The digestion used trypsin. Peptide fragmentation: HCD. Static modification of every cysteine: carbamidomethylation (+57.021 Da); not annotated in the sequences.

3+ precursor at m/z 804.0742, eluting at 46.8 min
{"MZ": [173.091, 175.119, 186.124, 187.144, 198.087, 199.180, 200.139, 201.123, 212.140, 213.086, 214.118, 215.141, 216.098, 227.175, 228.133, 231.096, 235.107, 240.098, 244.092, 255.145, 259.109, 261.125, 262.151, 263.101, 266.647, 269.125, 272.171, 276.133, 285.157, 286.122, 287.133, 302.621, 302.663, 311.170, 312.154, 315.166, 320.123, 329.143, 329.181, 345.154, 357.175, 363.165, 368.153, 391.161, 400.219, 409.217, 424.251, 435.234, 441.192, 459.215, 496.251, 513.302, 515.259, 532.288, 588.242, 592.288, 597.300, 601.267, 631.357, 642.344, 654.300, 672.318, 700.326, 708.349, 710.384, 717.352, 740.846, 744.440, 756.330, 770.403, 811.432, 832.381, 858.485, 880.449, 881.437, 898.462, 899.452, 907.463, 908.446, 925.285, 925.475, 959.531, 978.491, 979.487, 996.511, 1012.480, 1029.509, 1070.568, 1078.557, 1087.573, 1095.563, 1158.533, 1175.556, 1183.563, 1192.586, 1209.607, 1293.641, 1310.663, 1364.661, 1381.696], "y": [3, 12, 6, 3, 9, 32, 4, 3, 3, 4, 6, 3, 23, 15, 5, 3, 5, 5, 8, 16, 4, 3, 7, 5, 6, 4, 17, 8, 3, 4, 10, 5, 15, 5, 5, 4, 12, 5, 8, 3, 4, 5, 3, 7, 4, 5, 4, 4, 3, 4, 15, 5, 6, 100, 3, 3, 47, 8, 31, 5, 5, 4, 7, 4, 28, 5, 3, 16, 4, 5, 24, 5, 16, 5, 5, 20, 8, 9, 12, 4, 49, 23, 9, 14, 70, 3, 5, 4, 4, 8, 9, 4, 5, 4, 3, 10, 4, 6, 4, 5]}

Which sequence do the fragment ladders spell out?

Neutral precursor mass: 2409.201 Da, from m/z 804.0742 at charge 3+.

y ions, from the C-terminus, starting at water plus a proton (19.018):
y1 175.119: +156.101 = R
y2 262.151: +87.032 = S
y3 409.217: +147.066 = F
y4 496.251: +87.034 = S
y5 597.300: +101.049 = T
y6 710.384: +113.084 = L/I
y7 811.432: +101.048 = T
y8 925.475: +114.043 = N
y9 996.511: +71.036 = A
y10 1095.563: +99.052 = V
y11 1209.607: +114.044 = N
y12 1310.663: +101.056 = T
y13 1381.696: +71.033 = A
From the final y ion to the full peptide (MH+): 1028.51 = residues not identified by this step

b series read N-terminus first; origin at a proton (1.007):
b2 227.175: +226.168 = perhaps L/I + L/I
b? 513.302: +286.127 = residues not identified by this step
b? 642.344: +129.042 = E
b? 770.403: +128.059 = Q
b? 898.462: +128.059 = Q
b? 1029.509: +131.047 = M

From these steps alone: (226.168 Da)(286.127 Da)EQQMATNVANTLTSFSR. I and L are not distinguished.

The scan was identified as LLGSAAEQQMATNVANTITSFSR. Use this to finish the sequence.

LL weighs 226.168, for the gap of 226.168.
GSAA weighs 286.128, for the gap of 286.127.
The whole peptide comes to 2409.196 Da, against 2409.201 measured.

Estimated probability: 99%
Annotation: 173.091 (internal-AT); 175.119 (y1); 186.124 (internal-NV-CO); 187.144 (internal-TI-CO); 198.087 (internal-TN-H2O); 199.180 (a2); 214.118 (internal-NV); 215.141 (internal-TI); 216.098 (internal-TN); 227.175 (b2); 235.107 (internal-SF); 262.151 (y2); 269.125 (internal-ATN-H2O); 285.157 (internal-NVA); 287.133 (internal-ATN); 311.170 (internal-NTI-H2O); 315.166 (internal-TNV); 329.143 (internal-AEQ); 329.181 (internal-NTI); 400.219 (internal-ANTI); 409.217 (y3); 424.251 (b5-H2O); 496.251 (y4); 513.302 (b6); 597.300 (y5); 642.344 (b7); 710.384 (y6); 770.403 (b8); 811.432 (y7); 880.449 (b9-H2O); 881.437 (b9-NH3); 898.462 (b9); 907.463 (y8-H2O); 908.446 (y8-NH3); 925.475 (y8); 978.491 (y9-H2O); 979.487 (y9-NH3); 996.511 (y9); 1012.480 (b10-NH3); 1029.509 (b10); 1078.557 (y10-NH3); 1095.563 (y10); 1183.563 (b12-H2O); 1192.586 (y11-NH3); 1209.607 (y11); 1293.641 (y12-NH3); 1310.663 (y12); 1364.661 (y13-NH3); 1381.696 (y13)
Probably mixed in: FDGALNVDLTEFQTNLVPYPR/3 at m/z 803.74, with 263.101 (b2); 272.171 (y2); 320.123 (b3); 391.161 (b4); 435.234 (y3); 532.288 (y4); 631.357 (y5); 717.352 (b7); 744.440 (y6); 832.381 (b8); 858.485 (y7); 959.531 (y8); 1175.556 (b11)